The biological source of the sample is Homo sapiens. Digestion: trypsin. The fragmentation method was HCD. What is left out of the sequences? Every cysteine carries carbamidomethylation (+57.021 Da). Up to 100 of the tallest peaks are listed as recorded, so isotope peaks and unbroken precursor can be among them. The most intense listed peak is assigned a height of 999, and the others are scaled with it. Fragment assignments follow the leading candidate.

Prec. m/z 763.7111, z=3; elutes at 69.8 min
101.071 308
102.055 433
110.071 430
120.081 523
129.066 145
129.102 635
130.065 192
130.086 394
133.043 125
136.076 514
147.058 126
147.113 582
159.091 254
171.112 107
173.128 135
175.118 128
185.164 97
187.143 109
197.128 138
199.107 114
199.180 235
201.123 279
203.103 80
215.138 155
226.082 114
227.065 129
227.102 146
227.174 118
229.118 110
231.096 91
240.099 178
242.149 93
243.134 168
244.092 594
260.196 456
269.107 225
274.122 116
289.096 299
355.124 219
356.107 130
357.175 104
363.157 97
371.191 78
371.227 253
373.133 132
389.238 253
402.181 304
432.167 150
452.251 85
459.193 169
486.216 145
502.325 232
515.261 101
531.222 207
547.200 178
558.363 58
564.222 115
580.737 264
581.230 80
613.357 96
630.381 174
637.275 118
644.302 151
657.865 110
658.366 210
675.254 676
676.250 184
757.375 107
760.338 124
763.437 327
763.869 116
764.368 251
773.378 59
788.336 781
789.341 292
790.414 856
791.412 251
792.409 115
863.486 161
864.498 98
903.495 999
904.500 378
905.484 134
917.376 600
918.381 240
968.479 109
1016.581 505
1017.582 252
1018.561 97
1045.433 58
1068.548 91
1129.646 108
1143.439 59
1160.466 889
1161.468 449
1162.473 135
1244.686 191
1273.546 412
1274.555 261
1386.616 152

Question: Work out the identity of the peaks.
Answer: {"147.113": "y1", "260.196": "y2", "389.238": "y3", "502.325": "y4", "630.381": "y5", "790.414": "y6", "903.495": "y7", "452.251": "y7(2+)", "1016.581": "y8", "1129.646": "y9", "1244.686": "y10", "269.107": "b2", "432.167": "b3", "547.200": "b4", "675.254": "b5", "788.336": "b6", "917.376": "b7", "459.193": "b7(2+)", "1045.433": "b8", "1160.466": "b9", "580.737": "b9(2+)", "1273.546": "b10", "637.275": "b10(2+)", "1386.616": "b11", "129.102": "y1-18", "130.086": "y1-17", "371.227": "y3-18", "613.357": "y5-17", "773.378": "y6-17", "1143.439": "b9-17", "760.338": "a6", "199.180": "internal LL-28", "201.123": "internal DL-28", "215.138": "internal LE-28", "227.174": "internal LL", "229.118": "internal DL", "242.149": "internal QL", "243.134": "internal LE", "244.092": "internal DQ", "274.122": "internal LC", "289.096": "internal CQ", "355.124": "internal EQD-18", "357.175": "internal DQL", "371.191": "internal QLE", "373.133": "internal EQD", "402.181": "internal LCQ", "486.216": "internal DQLE", "515.261": "internal LLCQ", "531.222": "internal CQLE", "101.071": "imm Q", "102.055": "imm E", "110.071": "imm H", "133.043": "imm C(cam)", "136.076": "imm Y", "789.341": "b6+i", "791.412": "y6+i", "792.409": "y6+2i", "904.500": "y7+i", "918.381": "b7+i", "1017.582": "y8+i", "1161.468": "b9+i", "1162.473": "b9+2i", "1274.555": "b10+i"}

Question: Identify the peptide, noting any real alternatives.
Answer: {"HMYDQLEQDLLLCQLELK": 0.99}

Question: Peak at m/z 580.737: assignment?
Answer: The ion at m/z 580.737 is b9(2+), corresponding to the first 9 residues (HMYDQLEQD), charge 2+.

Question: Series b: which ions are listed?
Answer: b2, b3, b4, b5, b6, b7, b8, b9, b10 and b11.